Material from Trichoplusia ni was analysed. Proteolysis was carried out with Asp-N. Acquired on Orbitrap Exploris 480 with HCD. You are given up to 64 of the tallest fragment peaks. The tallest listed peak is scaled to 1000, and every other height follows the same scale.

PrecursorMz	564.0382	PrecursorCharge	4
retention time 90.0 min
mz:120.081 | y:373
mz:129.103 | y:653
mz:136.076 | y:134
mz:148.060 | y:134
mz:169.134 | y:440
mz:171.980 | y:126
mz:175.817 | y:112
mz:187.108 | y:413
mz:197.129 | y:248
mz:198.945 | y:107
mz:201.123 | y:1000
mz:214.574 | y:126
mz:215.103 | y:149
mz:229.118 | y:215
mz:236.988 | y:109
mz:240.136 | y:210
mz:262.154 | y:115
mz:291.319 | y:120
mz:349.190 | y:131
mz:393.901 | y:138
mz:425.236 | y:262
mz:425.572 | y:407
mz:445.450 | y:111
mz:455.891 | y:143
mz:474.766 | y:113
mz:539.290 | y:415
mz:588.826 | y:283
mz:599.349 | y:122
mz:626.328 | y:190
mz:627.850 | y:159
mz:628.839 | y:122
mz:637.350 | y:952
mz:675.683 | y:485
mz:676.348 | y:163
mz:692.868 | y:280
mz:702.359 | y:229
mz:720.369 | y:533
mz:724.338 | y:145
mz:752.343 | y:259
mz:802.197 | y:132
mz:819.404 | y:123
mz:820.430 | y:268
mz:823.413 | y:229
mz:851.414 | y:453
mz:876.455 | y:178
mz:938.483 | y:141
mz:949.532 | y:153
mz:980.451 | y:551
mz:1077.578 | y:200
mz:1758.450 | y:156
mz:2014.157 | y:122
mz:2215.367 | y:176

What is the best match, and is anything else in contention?
#1 DLFRSTMEPVEKSLRDAKM: very strong

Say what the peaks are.
120.081,F immonium
169.134,PV-CO internal
197.129,PV internal
201.123,a2
229.118,b2
349.190,y3
425.236,y11+++
425.572,y11+++ isotope
474.766,y8++
539.290,y9++
588.826,y10++
628.839,y11-NH3++
637.350,y11++
675.683,y17+++
692.868,y12-H2O++
702.359,b6-H2O
720.369,b6
820.430,y7
823.413,a7
851.414,b7
980.451,b8
1077.578,y9

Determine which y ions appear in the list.
y3, y7, y8, y9, y10, y11 and y17.

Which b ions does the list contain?
b2, b6, b7 and b8.

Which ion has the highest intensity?
That's a2 at m/z 201.123, in other words the first 2 residues (DL), charge 1+, minus CO.